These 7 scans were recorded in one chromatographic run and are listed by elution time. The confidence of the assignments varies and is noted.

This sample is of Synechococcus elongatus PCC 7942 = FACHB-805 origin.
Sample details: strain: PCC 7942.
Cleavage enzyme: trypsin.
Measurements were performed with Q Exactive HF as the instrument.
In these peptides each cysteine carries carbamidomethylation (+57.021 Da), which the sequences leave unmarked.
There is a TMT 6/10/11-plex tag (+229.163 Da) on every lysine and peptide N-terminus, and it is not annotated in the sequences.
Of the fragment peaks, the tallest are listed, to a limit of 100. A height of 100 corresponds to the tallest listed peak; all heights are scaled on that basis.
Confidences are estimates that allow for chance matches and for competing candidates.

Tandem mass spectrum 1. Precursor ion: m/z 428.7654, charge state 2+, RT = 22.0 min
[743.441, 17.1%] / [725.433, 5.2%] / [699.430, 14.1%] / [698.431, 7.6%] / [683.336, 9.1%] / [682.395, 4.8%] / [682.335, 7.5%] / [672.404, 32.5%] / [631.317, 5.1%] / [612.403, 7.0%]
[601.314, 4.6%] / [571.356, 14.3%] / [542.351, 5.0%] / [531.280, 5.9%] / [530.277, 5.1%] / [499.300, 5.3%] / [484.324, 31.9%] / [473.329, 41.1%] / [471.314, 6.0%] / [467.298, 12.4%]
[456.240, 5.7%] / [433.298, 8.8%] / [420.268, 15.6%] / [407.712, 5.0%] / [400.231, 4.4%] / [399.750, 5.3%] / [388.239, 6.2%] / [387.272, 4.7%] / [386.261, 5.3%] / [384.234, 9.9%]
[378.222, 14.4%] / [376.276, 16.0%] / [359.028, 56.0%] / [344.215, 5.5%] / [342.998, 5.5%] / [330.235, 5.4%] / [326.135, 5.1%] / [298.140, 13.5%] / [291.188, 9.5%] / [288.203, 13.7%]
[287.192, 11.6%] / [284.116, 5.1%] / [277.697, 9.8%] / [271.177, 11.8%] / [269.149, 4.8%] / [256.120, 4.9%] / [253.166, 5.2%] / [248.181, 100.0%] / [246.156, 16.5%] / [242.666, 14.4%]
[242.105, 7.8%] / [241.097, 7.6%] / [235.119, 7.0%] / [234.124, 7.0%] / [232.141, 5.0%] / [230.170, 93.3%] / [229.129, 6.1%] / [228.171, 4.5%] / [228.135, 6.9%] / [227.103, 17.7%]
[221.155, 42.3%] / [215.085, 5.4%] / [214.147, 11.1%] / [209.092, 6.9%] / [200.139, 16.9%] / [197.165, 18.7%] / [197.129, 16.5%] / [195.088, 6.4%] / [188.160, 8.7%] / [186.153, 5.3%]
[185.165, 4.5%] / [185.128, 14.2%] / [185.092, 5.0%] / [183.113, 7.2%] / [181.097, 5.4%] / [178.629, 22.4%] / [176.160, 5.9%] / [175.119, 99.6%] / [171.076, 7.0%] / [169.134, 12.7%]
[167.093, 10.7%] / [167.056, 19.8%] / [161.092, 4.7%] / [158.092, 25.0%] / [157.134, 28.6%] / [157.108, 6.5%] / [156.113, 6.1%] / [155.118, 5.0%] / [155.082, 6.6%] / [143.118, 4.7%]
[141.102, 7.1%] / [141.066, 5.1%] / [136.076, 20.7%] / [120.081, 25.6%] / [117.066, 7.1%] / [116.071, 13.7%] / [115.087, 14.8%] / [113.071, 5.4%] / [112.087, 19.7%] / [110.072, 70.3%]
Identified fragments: nothing assigned
Suggested sequence: no reliable match
Observed mass: 855.516 Da

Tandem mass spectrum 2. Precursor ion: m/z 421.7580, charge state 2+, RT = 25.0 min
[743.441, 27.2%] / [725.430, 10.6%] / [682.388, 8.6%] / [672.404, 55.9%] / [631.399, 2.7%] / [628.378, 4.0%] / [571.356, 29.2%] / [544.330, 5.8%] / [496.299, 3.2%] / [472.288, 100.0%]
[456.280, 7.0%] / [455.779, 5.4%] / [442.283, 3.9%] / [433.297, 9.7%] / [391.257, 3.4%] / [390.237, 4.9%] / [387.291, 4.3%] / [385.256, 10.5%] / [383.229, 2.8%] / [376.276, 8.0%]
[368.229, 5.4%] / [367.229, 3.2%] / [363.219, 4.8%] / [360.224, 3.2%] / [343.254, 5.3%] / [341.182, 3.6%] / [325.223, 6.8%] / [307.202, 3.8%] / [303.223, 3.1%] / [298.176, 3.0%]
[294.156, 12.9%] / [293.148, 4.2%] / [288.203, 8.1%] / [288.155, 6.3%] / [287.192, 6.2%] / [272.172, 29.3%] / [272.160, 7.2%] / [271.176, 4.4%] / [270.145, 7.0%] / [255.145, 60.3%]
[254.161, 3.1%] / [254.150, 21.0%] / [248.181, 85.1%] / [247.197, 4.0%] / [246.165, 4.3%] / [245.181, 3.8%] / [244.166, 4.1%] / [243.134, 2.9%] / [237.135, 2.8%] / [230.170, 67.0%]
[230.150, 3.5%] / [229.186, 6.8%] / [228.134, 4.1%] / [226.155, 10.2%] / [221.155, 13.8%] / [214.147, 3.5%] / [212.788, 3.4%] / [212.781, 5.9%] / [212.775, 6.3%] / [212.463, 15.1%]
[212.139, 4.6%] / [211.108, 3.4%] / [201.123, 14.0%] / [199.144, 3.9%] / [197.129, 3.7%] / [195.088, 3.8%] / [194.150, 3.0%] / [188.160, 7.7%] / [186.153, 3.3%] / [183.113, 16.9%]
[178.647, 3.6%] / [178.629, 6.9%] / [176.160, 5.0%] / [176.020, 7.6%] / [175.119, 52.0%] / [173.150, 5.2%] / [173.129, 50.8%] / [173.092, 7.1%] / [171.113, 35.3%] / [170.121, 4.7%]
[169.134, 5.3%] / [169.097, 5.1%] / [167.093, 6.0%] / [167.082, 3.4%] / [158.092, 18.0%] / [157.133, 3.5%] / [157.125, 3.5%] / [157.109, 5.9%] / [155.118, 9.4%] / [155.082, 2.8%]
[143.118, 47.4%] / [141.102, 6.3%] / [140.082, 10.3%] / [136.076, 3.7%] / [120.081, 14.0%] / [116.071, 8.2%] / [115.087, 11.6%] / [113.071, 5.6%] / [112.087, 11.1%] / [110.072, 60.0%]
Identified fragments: nothing assigned
Suggested sequence: unidentified
Observed mass: 841.501 Da

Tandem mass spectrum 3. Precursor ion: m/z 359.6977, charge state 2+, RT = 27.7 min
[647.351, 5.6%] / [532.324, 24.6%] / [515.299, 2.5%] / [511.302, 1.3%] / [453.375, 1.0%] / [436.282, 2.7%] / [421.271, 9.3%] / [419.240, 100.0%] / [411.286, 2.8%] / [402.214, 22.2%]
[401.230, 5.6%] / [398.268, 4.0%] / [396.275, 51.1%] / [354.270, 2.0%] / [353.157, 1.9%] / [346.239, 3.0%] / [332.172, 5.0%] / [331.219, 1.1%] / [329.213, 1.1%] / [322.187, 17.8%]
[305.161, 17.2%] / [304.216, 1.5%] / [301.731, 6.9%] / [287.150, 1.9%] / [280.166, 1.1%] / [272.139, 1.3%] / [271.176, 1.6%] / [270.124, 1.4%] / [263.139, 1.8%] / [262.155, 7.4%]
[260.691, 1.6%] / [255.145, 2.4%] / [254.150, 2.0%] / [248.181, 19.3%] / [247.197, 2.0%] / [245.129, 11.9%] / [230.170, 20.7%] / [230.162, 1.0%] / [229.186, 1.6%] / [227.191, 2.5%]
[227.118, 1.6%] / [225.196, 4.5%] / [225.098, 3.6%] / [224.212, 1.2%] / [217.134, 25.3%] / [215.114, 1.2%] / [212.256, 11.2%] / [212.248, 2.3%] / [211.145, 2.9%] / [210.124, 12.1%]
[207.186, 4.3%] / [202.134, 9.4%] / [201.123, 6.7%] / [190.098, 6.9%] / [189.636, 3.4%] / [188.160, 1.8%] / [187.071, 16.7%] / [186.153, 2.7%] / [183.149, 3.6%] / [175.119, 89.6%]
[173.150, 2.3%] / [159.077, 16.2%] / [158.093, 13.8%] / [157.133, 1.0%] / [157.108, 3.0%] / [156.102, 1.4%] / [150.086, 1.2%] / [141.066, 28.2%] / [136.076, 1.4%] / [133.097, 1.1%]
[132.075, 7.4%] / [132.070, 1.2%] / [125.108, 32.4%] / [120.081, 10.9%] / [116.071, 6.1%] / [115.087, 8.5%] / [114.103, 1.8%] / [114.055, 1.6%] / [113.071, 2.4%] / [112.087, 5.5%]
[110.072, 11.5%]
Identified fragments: nothing assigned
Suggested sequence: no peptide assigned
Observed mass: 717.381 Da

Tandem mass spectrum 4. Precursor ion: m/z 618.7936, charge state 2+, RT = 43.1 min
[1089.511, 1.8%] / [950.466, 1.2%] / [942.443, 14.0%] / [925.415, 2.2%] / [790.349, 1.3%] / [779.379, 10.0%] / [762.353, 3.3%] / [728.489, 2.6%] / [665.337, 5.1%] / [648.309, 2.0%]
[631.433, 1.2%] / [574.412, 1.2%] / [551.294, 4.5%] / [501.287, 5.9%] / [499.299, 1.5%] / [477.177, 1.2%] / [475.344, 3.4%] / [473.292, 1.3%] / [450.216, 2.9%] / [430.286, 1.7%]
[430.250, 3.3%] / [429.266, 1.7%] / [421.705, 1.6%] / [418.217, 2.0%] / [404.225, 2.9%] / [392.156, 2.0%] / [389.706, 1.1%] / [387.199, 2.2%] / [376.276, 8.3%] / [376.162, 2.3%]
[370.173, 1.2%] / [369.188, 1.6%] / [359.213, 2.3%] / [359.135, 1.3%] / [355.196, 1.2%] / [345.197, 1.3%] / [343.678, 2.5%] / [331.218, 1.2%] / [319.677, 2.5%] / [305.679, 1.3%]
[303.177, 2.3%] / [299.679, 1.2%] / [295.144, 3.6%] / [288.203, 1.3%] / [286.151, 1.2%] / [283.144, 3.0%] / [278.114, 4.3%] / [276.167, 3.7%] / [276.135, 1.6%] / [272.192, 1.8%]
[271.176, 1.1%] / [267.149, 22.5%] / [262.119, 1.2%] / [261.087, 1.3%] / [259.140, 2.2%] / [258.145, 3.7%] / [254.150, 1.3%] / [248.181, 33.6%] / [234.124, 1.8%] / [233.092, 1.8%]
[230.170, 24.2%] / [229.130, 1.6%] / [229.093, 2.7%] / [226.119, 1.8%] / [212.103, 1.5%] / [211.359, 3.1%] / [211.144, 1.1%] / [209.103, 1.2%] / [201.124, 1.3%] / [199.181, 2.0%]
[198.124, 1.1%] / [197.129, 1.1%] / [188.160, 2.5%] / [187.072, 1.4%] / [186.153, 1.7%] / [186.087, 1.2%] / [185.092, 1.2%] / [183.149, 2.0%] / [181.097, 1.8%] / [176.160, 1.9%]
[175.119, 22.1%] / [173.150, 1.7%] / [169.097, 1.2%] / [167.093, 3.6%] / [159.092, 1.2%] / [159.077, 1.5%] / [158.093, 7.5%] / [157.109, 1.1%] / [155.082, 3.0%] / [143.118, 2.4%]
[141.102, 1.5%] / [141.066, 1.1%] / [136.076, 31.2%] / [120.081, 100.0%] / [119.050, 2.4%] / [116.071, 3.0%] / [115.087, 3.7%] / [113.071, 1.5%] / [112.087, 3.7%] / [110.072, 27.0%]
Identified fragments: nothing assigned
Suggested sequence: not identified
Observed mass: 1235.573 Da

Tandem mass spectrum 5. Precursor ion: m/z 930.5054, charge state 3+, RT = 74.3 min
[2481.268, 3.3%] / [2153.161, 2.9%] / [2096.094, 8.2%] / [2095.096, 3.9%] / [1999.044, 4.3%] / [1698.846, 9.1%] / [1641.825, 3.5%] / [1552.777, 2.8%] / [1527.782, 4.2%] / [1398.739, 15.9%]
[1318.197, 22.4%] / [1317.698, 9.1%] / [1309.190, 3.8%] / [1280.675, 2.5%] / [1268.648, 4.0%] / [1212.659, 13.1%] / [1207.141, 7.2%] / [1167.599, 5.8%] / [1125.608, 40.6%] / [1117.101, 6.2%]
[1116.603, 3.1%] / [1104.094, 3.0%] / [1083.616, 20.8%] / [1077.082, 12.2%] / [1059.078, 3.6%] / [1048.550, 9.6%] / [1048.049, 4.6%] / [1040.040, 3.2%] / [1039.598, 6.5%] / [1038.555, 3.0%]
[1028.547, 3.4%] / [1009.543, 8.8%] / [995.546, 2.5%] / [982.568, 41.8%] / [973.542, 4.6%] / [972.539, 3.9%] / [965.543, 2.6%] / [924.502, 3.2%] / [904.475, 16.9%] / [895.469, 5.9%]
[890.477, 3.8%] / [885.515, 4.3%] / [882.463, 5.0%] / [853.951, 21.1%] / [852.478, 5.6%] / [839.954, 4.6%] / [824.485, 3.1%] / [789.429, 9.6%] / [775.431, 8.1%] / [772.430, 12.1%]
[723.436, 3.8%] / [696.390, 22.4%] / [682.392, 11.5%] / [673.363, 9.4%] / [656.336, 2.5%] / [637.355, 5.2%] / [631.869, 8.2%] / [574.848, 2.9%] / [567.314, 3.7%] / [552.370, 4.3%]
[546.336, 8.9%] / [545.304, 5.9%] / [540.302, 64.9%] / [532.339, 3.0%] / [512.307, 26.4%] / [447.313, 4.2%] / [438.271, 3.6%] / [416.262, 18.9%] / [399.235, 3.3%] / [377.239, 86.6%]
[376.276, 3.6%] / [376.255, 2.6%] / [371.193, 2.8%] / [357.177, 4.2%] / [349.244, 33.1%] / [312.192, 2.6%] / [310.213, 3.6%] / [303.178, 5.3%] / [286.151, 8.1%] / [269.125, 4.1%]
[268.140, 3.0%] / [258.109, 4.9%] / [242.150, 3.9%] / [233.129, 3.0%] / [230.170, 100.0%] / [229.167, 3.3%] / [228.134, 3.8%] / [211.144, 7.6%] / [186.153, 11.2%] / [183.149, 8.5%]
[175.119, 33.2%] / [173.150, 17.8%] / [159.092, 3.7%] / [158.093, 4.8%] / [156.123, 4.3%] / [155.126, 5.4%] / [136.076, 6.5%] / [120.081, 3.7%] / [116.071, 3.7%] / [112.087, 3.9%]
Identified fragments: nothing assigned
Suggested sequence: unidentified
Observed mass: 2788.494 Da

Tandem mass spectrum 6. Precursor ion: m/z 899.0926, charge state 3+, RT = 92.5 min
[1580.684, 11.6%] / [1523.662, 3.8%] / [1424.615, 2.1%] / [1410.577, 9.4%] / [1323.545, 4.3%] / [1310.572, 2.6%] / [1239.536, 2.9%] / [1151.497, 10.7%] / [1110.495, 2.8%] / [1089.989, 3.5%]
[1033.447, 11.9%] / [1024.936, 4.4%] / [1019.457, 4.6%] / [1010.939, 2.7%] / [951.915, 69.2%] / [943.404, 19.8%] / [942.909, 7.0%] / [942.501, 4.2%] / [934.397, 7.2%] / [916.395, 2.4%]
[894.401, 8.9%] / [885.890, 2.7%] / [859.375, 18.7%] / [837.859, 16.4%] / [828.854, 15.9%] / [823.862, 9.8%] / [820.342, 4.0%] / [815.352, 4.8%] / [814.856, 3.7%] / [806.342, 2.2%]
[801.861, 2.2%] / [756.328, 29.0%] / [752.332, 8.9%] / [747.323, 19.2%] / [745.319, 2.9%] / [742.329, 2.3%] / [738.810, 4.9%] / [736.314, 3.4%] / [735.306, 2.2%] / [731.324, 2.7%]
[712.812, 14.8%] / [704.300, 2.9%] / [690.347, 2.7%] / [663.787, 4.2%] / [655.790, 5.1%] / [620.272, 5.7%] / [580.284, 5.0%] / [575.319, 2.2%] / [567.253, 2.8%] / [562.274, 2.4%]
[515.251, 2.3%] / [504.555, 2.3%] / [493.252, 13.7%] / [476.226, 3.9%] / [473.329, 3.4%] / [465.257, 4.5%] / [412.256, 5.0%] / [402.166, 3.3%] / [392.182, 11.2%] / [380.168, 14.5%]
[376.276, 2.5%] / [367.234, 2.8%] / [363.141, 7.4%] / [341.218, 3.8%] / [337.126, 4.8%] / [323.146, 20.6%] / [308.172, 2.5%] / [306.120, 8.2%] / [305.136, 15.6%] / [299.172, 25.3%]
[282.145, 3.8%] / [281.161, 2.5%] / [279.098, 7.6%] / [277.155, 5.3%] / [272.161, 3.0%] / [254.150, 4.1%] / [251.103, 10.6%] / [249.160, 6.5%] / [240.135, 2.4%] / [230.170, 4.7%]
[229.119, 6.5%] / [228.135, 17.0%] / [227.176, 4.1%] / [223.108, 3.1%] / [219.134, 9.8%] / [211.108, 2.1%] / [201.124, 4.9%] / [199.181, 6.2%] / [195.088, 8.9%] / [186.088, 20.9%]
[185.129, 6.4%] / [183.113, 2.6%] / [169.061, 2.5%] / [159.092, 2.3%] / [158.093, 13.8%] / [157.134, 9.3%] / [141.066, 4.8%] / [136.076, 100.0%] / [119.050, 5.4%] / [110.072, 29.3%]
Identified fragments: nothing assigned
Suggested sequence: no reliable match
Observed mass: 2694.256 Da

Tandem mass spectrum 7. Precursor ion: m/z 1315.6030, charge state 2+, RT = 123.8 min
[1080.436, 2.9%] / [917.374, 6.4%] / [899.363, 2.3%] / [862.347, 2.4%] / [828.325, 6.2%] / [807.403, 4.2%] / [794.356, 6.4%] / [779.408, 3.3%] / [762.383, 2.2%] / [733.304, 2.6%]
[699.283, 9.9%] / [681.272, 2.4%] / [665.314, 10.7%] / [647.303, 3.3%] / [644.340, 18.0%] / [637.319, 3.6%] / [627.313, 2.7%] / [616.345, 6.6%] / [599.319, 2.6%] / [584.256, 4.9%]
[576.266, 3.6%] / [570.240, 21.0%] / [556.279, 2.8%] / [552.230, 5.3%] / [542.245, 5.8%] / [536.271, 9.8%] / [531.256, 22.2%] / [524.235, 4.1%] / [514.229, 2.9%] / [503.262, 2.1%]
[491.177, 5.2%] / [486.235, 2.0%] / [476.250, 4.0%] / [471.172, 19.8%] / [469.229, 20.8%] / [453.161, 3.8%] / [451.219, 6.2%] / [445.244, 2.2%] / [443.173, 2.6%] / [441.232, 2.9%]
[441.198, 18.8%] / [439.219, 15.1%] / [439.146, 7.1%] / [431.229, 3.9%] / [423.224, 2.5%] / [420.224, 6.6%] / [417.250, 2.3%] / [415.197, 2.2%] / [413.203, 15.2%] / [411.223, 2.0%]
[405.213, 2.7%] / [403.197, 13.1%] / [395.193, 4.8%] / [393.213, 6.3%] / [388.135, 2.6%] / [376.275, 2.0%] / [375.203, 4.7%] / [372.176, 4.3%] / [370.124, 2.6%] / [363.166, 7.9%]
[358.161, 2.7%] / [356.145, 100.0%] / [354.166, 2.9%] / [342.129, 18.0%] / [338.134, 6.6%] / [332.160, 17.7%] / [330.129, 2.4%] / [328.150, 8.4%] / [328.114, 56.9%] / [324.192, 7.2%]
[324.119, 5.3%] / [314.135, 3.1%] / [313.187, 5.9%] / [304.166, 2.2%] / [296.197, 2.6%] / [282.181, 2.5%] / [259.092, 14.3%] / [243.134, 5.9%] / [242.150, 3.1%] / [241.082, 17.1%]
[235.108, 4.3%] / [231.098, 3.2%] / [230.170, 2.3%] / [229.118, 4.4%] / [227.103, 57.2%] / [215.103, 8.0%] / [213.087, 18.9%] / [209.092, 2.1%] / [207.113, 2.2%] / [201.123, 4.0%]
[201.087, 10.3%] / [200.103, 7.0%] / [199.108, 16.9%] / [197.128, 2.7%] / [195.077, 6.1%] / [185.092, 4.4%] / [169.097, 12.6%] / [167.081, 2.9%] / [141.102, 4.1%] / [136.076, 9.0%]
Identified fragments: nothing assigned
Suggested sequence: unidentified
Observed mass: 2629.191 Da